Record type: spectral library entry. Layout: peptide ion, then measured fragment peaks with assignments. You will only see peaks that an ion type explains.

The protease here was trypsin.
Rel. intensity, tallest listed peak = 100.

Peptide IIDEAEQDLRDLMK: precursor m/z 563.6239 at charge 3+
129.102|36 (y1-18)
130.086|17 (y1-17)
147.113|35 (y1)
199.181|89 (a2)
201.123|9 (int(ID-28))
217.082|8 (int(DE-28))
227.175|22 (b2)
229.118|6 (int(ID))
245.077|17 (int(DE))
278.153|13 (y2)
316.114|8 (int(DEA))
391.235|9 (y3)
574.291|6 (y9^2)
609.811|19 (y10^2)
665.328|6 (y11-18^2)
674.331|17 (y11^2)
722.839|6 (y12-18^2)
723.340|7 (y12-18^2+i)
731.846|100 (y12^2)
775.454|8 (y6)
788.388|36 (y13^2)
890.475|9 (y7)
1018.538|10 (y8)
1147.576|6 (y9)
Confidence in the match: near certain, 99%

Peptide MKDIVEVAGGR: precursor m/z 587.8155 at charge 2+
84.081|31 (K-17 immonium)
86.097|57 (L/I immonium)
102.055|5 (E immonium)
104.053|18 (M immonium)
175.119|31 (y1)
260.143|25 (b2)
289.160|4 (y3)
300.155|19 (int(EVA))
357.161|4 (b3-18)
360.196|13 (y4)
375.168|27 (b3)
459.265|13 (y5)
460.259|10 (a4)
488.251|9 (b4)
522.297|20 (y10^2)
570.292|5 (b5-17)
687.378|58 (y7)
800.462|31 (y8)
915.489|100 (y9)
Confidence in the match: near certain, 99%